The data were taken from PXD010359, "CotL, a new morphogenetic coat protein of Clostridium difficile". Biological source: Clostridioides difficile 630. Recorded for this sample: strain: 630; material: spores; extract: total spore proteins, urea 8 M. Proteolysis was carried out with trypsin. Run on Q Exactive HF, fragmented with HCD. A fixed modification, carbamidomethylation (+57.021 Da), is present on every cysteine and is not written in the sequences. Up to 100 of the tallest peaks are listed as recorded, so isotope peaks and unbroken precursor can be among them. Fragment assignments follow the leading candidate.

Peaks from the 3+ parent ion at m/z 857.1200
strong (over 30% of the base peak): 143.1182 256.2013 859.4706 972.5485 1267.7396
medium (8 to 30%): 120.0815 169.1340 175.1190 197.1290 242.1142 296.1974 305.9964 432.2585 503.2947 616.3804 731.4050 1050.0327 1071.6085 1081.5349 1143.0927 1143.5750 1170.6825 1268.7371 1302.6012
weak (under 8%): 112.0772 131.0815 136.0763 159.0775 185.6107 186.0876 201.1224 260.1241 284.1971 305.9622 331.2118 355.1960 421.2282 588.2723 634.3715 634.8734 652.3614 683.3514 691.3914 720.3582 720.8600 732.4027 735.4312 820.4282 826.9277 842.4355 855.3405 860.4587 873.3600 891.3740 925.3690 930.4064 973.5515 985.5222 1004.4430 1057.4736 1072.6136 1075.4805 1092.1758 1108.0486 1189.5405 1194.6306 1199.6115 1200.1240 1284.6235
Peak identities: [(175.1190, "y1"), (331.2118, "y3"), (432.2585, "y4"), (503.2947, "y5"), (616.3804, "y6"), (731.4050, "y7"), (859.4706, "y8"), (972.5485, "y9"), (1071.6085, "y10"), (1170.6825, "y11"), (1267.7396, "y12"), (634.3715, "y12++"), (159.0775, "b2"), (260.1241, "b3"), (891.3740, "b10"), (1004.4430, "b11"), (1075.4805, "b12"), (1189.5405, "b13"), (1302.6012, "b14"), (842.4355, "y8-NH3"), (421.2282, "y8-H2O++"), (242.1142, "b3-H2O"), (355.1960, "b4-H2O"), (873.3600, "b10-H2O"), (1057.4736, "b12-H2O"), (1284.6235, "b14-H2O"), (131.0815, "a2"), (169.1340, "PV-CO internal"), (186.0876, "AN internal"), (197.1290, "PV internal"), (296.1974, "PVV internal"), (634.8734, "y12++ 13C"), (732.4027, "y7 13C"), (973.5515, "y9 13C"), (1072.6136, "y10 13C"), (1268.7371, "y12 13C")]
ID: SATIDSGDSGIANIPVVLQDIATGVR
Conf.: high, 99%
Modified residues: none; Calculated monoisotopic mass: 2568.3395 Da; Error: -0.5 ppm; Intensity explained: 66%; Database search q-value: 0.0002; Residues the ladder does not order: S1-A2, I4-G10, G24-V25